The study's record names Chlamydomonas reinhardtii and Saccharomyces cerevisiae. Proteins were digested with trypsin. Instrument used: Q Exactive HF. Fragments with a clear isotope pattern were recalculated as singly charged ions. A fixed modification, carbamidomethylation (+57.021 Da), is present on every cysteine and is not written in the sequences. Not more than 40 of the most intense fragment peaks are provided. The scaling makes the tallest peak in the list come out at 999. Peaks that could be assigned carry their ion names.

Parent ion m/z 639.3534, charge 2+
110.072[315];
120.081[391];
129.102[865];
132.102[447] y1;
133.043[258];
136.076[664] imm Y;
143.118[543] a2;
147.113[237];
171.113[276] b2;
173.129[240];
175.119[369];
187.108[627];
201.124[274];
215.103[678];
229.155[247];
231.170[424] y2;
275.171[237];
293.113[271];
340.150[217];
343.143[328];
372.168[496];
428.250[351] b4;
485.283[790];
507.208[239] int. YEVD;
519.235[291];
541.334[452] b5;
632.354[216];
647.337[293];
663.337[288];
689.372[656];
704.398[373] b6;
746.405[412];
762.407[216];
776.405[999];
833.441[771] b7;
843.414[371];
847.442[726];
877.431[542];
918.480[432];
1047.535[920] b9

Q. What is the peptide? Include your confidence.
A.
  AVKELYEVDVL (secure)

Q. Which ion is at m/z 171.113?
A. That peak, m/z 171.113, is b2: the first 2 residues (AV), charge 1+.

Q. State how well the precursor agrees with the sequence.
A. The mass error is +0.6 ppm, as the calculated m/z is 639.3530.